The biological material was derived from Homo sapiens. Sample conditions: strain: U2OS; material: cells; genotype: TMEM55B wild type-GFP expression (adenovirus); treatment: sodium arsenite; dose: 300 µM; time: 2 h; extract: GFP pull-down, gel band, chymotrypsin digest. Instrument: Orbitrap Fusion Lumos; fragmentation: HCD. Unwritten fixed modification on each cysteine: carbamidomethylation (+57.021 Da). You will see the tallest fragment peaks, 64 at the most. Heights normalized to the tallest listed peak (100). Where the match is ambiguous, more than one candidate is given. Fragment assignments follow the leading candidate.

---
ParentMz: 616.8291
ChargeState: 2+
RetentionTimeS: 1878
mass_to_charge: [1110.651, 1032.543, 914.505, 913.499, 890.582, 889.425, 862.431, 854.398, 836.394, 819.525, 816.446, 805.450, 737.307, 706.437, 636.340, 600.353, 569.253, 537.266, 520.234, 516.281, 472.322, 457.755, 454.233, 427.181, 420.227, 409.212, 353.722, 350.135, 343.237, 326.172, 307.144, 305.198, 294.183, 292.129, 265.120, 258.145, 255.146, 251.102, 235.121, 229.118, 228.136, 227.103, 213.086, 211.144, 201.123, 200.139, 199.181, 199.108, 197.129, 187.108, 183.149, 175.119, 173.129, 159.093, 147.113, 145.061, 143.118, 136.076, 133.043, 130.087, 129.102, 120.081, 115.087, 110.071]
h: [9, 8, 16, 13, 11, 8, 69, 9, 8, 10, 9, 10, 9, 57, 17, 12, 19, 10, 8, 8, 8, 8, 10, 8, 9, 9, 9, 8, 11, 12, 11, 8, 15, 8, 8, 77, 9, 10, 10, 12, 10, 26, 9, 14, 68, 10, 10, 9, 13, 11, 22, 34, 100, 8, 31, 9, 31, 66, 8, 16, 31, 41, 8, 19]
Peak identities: y1 +K = 147.113; y2 +F = 294.183; y3 +D = 409.212; y4 +Q = 537.266; y5 +V = 636.340; y7 +PE = 862.431; y9 +GI = 1032.543; b2 +SI = 201.123; b3 +G = 258.145; y1-H2O = 129.102; y1-NH3 = 130.087; a2 = 173.129; int(PEV) = 326.172; int(PEVQ) = 454.233; int(PEVQD) = 569.253; immonium F = 120.081
Putative IDs:
  SIGIPEVQDFK (99%)
Modifications: none
Mass error: -1.0 ppm
Source protein: Microtubule-actin cross-linking factor 1, isoforms 6/7 (MACF1, O94854)
Residues: 200-210
Measured neutral mass: 1231.644 Da
Stretches of unproven order: S1-I2, P5-E6